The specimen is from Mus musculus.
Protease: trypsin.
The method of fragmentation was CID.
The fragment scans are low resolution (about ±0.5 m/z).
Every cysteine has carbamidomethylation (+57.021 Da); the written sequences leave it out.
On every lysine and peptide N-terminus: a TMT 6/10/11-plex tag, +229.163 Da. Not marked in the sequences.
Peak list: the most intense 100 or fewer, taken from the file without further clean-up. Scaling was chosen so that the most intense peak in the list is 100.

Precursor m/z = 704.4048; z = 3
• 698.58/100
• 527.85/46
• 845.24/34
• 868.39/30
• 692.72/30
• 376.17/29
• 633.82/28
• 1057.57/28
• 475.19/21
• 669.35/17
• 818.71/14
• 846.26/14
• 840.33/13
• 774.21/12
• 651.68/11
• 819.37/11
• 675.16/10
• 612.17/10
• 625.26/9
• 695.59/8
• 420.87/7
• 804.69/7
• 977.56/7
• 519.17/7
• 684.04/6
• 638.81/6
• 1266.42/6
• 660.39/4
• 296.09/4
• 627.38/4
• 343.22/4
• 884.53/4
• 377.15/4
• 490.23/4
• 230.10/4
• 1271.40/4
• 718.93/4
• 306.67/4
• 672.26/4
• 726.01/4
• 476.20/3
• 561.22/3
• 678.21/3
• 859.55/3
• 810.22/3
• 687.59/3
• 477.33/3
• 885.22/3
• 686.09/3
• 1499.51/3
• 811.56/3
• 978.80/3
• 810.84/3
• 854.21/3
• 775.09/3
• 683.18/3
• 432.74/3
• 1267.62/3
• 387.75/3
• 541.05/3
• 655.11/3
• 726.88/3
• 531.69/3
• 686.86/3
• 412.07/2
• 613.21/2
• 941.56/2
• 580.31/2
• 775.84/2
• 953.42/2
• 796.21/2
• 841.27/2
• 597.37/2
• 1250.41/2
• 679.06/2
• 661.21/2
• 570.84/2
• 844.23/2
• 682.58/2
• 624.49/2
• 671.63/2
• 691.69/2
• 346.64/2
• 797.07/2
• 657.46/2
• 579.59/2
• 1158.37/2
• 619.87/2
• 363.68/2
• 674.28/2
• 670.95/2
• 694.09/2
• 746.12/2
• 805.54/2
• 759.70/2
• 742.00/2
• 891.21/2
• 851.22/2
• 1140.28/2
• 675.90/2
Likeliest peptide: IFANVAPDTINNHVK
Certainty: 99%
Modifications: only the fixed ones | Chemical formula: C90[13C]8H157N23[15N]2O26 | Monoisotopic mass: 2110.1941 Da | Backbone bonds with an ion: 12 of 14 | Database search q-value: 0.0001 | Species: Mus musculus | Stretches of unproven order: P7-D8
Assignments:
m/z 698.58: parent-H2O³⁺
m/z 527.85: y7²⁺
m/z 845.24: b6
m/z 868.39: b14²⁺
m/z 376.17: y1
m/z 633.82: y9²⁺
m/z 1057.57: b8
m/z 475.19: y2
m/z 669.35: y10²⁺
m/z 818.71: b13²⁺
m/z 846.26: b6+i
m/z 840.33: y5
m/z 774.21: b5
m/z 675.16: b4
m/z 612.17: y3
m/z 625.26: y9-NH3²⁺ or y9-H2O²⁺
m/z 1266.42: y9
m/z 343.22: b1
m/z 377.15: y1+i
m/z 490.23: b2
m/z 1271.40: b10
m/z 718.93: y11²⁺
m/z 476.20: y2+i
m/z 561.22: b3
m/z 1499.51: b12
m/z 775.09: b5+i
m/z 613.21: y3+i
m/z 775.84: y12²⁺
m/z 953.42: y6
m/z 841.27: y5+i
m/z 1158.37: b9